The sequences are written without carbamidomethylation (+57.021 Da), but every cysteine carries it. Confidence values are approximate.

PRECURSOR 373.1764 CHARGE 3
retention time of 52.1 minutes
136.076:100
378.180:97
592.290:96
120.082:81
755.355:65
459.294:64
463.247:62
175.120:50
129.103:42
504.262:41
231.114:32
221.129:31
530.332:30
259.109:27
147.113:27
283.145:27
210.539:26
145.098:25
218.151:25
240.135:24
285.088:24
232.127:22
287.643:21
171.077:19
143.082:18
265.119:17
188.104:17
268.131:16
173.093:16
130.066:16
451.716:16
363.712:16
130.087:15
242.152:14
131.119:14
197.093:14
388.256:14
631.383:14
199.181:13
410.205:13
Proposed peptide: NTFYECKR - 99%
Modified residues: only the fixed ones
Calculated mass: 1116.5022 Da
Mass error: +4.6 ppm
Share of listed intensity explained: 48%
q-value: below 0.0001
From protein: Cytochrome c oxidase assembly factor 5 (Dmel\CG13018, Q4V429)
Location: 57-64
Neutral mass: 1116.507 Da
Ions assigned: [(120.082, "Imm-F"), (136.076, "Imm-Y"), (175.120, "y1"), (188.104, "a2"), (232.127, "y3++"), (287.643, "y4-H2O++"), (378.180, "y5++"), (451.716, "y6++"), (463.247, "y3"), (592.290, "y4"), (755.355, "y5")]

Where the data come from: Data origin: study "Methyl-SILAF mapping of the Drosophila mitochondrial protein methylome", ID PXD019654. Sampled organism(s): Drosophila melanogaster. Digested with trypsin. Fragmentation mode: HCD.